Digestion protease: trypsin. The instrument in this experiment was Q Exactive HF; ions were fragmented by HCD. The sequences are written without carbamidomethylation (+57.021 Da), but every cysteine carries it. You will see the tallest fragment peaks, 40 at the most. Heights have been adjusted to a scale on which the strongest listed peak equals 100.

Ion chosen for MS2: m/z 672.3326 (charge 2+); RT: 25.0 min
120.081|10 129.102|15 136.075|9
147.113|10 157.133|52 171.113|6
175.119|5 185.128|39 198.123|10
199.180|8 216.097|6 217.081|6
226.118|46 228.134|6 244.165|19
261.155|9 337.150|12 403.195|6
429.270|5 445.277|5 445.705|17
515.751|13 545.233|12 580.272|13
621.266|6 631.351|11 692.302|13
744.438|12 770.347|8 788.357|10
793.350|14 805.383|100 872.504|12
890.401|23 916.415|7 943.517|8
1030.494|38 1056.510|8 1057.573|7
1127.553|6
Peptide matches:
1. ALEPQPQGFDNK (prob. 99%)
Modifications: none
Chemical formula: C59H90N16O20
Error: -0.8 ppm
Bonds covered: 6 of 11
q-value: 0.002
Residues the ladder does not order: A1-L2, P4-Q5, P6-Q7, G8-D10
Interpreted peaks: 120.08 [imm. F], 129.10 [y1-18], 147.11 [y1], 157.13 [a2], 185.13 [b2], 198.12 [internal-PQ-28], 226.12 [internal-PQ], 261.16 [y2], 403.20 [y7^2+], 515.75 [y9^2+], 545.23 [internal-PQGFD], 580.27 [y5], 788.36 [y7-17], 805.38 [y7], 916.42 [y8-17], 1030.49 [y9]